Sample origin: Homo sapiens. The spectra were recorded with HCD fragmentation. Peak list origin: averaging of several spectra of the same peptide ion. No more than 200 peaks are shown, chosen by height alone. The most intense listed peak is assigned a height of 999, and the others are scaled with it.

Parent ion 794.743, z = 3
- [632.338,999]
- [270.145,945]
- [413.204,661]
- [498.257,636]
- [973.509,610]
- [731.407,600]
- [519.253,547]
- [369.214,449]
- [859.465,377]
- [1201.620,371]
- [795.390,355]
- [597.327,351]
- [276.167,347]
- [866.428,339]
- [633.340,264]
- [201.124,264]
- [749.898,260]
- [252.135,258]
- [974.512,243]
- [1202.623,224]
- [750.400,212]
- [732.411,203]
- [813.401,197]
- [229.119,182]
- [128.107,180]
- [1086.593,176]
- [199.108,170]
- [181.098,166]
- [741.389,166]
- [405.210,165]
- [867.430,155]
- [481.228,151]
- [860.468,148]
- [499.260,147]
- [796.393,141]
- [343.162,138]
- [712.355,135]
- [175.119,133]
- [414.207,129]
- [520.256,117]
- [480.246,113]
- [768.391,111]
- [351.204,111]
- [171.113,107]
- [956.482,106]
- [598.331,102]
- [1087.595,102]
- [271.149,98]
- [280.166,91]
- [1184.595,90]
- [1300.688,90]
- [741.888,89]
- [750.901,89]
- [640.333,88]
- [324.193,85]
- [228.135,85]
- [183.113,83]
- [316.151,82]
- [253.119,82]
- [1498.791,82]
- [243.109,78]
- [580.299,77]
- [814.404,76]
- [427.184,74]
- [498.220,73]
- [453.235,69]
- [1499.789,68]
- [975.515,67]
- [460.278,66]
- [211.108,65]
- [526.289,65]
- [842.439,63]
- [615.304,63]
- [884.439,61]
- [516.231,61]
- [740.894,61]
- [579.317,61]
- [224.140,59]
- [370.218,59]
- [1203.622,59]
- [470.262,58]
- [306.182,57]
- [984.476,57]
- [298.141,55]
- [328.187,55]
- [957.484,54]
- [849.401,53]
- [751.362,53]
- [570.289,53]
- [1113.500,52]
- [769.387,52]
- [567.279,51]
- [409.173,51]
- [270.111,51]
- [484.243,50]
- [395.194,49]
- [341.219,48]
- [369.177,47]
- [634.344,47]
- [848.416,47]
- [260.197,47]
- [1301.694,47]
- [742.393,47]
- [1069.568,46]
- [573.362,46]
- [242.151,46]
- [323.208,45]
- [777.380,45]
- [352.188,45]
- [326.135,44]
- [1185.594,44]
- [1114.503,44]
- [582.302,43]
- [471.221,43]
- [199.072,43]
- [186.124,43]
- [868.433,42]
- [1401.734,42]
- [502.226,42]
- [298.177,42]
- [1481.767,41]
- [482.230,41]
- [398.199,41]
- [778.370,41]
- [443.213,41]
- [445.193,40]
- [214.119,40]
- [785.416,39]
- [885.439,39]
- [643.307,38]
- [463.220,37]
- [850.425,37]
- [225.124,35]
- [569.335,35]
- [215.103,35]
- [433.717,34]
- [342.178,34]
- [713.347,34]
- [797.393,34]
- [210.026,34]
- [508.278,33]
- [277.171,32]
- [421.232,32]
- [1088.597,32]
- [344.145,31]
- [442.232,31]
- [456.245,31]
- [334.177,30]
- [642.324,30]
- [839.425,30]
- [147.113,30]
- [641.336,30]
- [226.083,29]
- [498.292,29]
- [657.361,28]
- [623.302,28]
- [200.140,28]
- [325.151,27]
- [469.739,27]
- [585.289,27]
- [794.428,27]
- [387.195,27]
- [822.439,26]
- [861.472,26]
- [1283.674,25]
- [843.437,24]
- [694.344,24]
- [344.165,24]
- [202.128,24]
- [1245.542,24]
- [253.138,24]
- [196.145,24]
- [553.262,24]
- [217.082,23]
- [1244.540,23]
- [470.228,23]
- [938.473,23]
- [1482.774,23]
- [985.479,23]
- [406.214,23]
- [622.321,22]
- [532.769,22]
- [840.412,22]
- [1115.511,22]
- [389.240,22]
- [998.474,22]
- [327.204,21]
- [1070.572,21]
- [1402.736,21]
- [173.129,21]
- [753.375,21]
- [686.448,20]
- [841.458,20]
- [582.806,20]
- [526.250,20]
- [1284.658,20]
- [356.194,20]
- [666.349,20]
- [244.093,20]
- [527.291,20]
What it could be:
- [+42.0106]-LNVEVDTAPTVDLNQVLNETR (99%)
Molecular formula: C101H168N28O38 | Explained intensity: 83% | Cleavages seen: 19 of 20 | Organism: Homo sapiens | Order taken from the database: L1-N2
Peak assignments:
632.338 y5
270.145 b2
413.204 int PTVD
498.257 b4
973.509 y8
731.407 y6
519.253 y4
369.214 b3
859.465 y7
1201.620 y10
597.327 b5
276.167 y2
866.428 b8-H2O
633.340 y5 M+1
201.124 int TV
749.898 y13++
252.135 b2-H2O
974.512 y8 M+1
1202.623 y10 M+1
750.400 y13++ M+1
732.411 y6 M+1
813.401 b7
229.119 int VE
128.107 a1
1086.593 y9
199.108 int PT
181.098 int PT-H2O
741.389 y13-NH3++
405.210 y3
867.430 b8-H2O M+1
481.228 b4-NH3
860.468 y7 M+1
499.260 b4 M+1
343.162 int NVE
712.355 b6
175.119 y1
414.207 int PTVD M+1
520.256 y4 M+1
480.246 b4-H2O
351.204 b3-H2O
171.113 int PT-CO
956.482 y8-NH3
598.331 b5 M+1
1087.595 y9 M+1
271.149 b2 M+1
280.166 int PTV-H2O
1184.595 y10-NH3
1300.688 y11
741.888 y13-NH3++ M+1
750.901 y13++ M+2
640.333 int PTVDLN
228.135 int LN
183.113 int TV-H2O
316.151 int VDT
253.119 b2-NH3
1498.791 y13
243.109 int NQ
580.299 b5-NH3
814.404 b7 M+1
1499.789 y13 M+1
975.515 y8 M+2
211.108 int VE-H2O
526.289 int PTVDL
842.439 y7-NH3
884.439 b8
740.894 y13-H2O++
579.317 b5-H2O
370.218 b3 M+1
1203.622 y10 M+2
470.262 a4
298.141 int VDT-H2O
328.187 int VEV
957.484 y8-NH3 M+1
341.219 a3
634.344 y5 M+2
1301.694 y11 M+1
742.393 y13-NH3++ M+2
1069.568 y9-NH3
242.151 a2
352.188 b3-NH3
326.135 int EVD-H2O
1185.594 y10-NH3 M+1
471.221 int DLNQ
199.072 int DT-H2O
186.124 int NV-CO
868.433 b8-H2O M+2
1401.734 y12
502.226 y4-NH3
298.177 int PTV
1481.767 y13-NH3
482.230 b4-NH3 M+1
443.213 int VEVD
445.193 int EVDT
214.119 int NV
785.416 y14++
885.439 b8 M+1
569.335 a5
215.103 int VD
342.178 int NQV
713.347 b6 M+1
277.171 y2 M+1
421.232 y7-H2O++
1088.597 y9 M+2
344.145 int EVD
442.232 int NVEV
456.245 int VLNE
641.336 int PTVDLN M+1
226.083 int NE-H2O
200.140 int LN-CO
325.151 int NVE-H2O
387.195 y3-H2O
861.472 y7 M+2
843.437 y7-NH3 M+1
694.344 b6-H2O
344.165 int NVE M+1
202.128 int TV M+1
253.138 b2-H2O M+1
217.082 int DT
1482.774 y13-NH3 M+1
406.214 y3 M+1
327.204 int VLN
1070.572 y9-NH3 M+1
1402.736 y12 M+1
173.129 int TV-CO
841.458 y7-H2O
356.194 int LNQ
244.093 int NE
527.291 int PTVDL M+1